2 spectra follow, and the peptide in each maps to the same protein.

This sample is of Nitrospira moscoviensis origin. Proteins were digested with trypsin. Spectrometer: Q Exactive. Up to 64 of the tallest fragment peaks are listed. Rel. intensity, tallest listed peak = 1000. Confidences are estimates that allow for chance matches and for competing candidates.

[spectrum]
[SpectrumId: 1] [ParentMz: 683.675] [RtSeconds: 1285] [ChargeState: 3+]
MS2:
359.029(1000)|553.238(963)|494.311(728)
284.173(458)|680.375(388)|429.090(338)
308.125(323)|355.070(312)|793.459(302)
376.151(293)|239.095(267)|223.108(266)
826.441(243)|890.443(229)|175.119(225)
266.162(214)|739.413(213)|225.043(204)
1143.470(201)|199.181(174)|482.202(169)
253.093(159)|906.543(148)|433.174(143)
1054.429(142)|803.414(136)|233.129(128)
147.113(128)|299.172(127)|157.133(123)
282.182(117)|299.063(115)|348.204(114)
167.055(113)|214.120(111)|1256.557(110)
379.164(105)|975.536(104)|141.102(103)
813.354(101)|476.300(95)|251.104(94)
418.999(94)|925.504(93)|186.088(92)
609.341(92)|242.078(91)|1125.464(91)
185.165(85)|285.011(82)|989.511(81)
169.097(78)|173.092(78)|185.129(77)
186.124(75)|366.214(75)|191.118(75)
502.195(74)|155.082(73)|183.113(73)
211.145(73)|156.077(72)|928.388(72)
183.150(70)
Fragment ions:
y1	147.113
y2	284.173
y4	494.311
y5	609.341
y6	680.375
y7	793.459
y8	906.543
b2	253.093
b4	482.202
b5	553.238
b7	813.354
b8	928.388
b11	1143.470
b12	1256.557
y2-H2O	266.162
y4-H2O	476.300
b10-H2O	1054.429
b11-H2O	1125.464
int(PIH)	348.204
int(PYD)	376.151
int(PYDG)	433.174
Peptide matches:
#1 HDTQAPYDGSALIADPIHK, 0.99
Apparently also in the isolation window: SYGAVSPGDLVM(ox)R/2 at m/z 684.34, with y1 175.119, b2 251.104, b3 308.125, b4 379.164, y7 803.414, y8 890.443, y9 989.511

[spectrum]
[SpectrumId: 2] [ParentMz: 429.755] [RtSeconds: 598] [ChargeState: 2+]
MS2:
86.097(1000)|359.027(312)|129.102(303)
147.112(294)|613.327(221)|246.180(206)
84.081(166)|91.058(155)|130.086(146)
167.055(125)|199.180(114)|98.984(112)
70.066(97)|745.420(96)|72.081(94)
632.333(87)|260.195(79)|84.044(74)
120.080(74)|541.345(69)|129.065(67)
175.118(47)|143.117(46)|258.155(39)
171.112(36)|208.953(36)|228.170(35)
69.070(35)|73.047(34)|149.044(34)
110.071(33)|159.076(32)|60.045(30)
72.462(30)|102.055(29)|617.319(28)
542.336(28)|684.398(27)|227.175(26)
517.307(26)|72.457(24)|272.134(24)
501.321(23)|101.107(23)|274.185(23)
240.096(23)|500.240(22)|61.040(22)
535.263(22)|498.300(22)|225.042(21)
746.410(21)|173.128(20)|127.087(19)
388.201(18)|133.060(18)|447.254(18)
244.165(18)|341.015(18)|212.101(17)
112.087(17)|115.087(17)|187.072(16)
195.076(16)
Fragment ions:
y1	147.112
y2	246.180
y4	517.307
y5	632.333
y6	745.420
b2	227.175
b4	498.300
b5	613.327
y1-H2O	129.102
y1-NH3	130.086
y2-H2O	228.170
a2	199.180
int(DR)	272.134
int(LDRD)	500.240
V immonium	72.081
K-NH3 immonium	84.081
L/I immonium	86.097
K immonium	101.107
R-NH3 immonium	112.087
Peptide matches:
#1 ILDRDVK, 0.99

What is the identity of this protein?
HD/PDEase domain-containing protein (NITMOv2_3545, A0A0K2GH56).

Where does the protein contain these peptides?
HDTQAPYDGSALIADPIHK (5-23), ILDRDVK (341-347).

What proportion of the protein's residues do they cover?
Covered: 26 of 472 residues = 6%.